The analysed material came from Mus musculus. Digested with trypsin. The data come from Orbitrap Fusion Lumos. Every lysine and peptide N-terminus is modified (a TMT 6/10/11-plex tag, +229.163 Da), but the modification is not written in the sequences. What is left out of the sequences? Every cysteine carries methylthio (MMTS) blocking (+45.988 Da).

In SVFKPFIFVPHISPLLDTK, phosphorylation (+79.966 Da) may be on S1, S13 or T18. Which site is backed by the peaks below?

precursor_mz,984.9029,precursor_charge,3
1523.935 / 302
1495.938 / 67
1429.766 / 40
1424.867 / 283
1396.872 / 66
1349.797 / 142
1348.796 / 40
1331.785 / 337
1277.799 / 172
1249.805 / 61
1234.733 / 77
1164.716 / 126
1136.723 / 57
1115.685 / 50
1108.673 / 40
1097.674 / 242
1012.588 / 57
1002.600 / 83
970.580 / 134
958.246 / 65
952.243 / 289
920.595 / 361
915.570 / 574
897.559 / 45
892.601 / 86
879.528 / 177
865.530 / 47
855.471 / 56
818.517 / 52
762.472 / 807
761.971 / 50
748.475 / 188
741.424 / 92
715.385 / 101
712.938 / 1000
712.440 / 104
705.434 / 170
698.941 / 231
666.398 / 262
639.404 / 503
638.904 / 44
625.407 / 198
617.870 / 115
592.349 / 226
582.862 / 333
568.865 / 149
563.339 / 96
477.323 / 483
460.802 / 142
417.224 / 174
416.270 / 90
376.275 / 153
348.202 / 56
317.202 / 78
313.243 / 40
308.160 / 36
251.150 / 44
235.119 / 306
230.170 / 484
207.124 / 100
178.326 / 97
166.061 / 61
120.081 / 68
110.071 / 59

S13 is the modified position, so the peptide reads SVFKPFIFVPHIS(ph)PLLDTK. A fit to y2 at 477.323, y3 at 592.349 and y6 at 915.570 is obtained with S13 and not with T18. For b7++ at 639.404, b8++ at 712.938 and b9++ at 762.472, S13 gives a match and placement on S1 gives none.

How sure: 99%
Fragment annotation: {"110.07": "Imm-H", "120.08": "Imm-F", "207.12": "internal-PH-CO", "230.17": "tag ion", "235.12": "internal-PH", "251.15": "internal-HI", "317.20": "b1", "348.20": "internal-PHI", "376.28": "y1", "416.27": "b2", "460.80": "b4++", "477.32": "y2", "563.34": "b3", "582.86": "b6++", "592.35": "y3", "617.87": "y9-H3PO4++", "639.40": "b7++", "666.40": "y10-H3PO4++", "705.43": "y4", "712.94": "b8++", "715.39": "y10++", "762.47": "b9++", "818.52": "y5", "879.53": "b11++", "892.60": "a4", "897.56": "y6-H2O", "915.57": "y6", "920.60": "b4", "952.24": "precursor-H3PO4+++", "970.58": "b13-H3PO4++", "1097.67": "y8-H3PO4", "1136.72": "a6", "1164.72": "b6", "1234.73": "y9-H3PO4", "1249.81": "a7", "1277.80": "b7", "1331.79": "y10-H3PO4", "1396.87": "a8", "1424.87": "b8", "1429.77": "y10", "1495.94": "a9", "1523.94": "b9"}